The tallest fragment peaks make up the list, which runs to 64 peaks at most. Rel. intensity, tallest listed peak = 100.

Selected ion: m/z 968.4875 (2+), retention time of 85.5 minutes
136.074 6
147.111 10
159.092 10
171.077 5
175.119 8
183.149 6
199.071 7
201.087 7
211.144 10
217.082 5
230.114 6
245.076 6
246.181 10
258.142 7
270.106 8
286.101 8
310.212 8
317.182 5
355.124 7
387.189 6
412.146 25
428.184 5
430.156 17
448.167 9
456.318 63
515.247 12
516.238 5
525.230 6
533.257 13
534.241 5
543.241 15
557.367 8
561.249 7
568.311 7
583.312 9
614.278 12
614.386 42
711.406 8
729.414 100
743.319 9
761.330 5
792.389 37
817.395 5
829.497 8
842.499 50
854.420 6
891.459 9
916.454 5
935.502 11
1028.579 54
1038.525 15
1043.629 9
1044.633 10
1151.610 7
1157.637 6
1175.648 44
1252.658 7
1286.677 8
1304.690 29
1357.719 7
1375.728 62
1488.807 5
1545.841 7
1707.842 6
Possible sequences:
#1 ESSSGIAEFWIN(deam)GTPLVK (0.99)
Chemical formula: C88H134N20O29
Precursor mass error: -1.1 ppm
From protein: Serum amyloid P-component (APCS, P02743)
Position in protein: 118-135
Residues the ladder does not order: E1-S2, P15-L16
Peaks accounted for: 147.111 -> y1, 246.181 -> y2, 456.318 -> y4, 557.367 -> y5, 614.386 -> y6, 729.414 -> y7, 842.499 -> y8, 1028.579 -> y9, 1175.648 -> y10, 1304.690 -> y11, 1375.728 -> y12, 1488.807 -> y13, 1545.841 -> y14, 217.082 -> b2, 448.167 -> b5, 561.249 -> b6, 761.330 -> b8, 711.406 -> y7-H2O, 1157.637 -> y10-H2O, 1286.677 -> y11-H2O, 1357.719 -> y12-H2O, 199.071 -> b2-H2O, 286.101 -> b3-H2O, 430.156 -> b5-H2O, 543.241 -> b6-H2O, 614.278 -> b7-H2O, 743.319 -> b8-H2O, 533.257 -> a6, 183.149 -> int. PL-CO, 201.087 -> int. AE, 211.144 -> int. PL, 258.142 -> int. SGI, 310.212 -> int. PLV, 387.189 -> int. IN(deam)GT, 159.092 -> Imm-W

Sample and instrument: The sample derives from Homo sapiens. Experimental condition: material: lung tissue; clinical group: lung adenocarcinoma tumor; method: nanoLC-MS/MS, Q Exactive Plus, data-dependent, label-free. Fragmentation mode: HCD.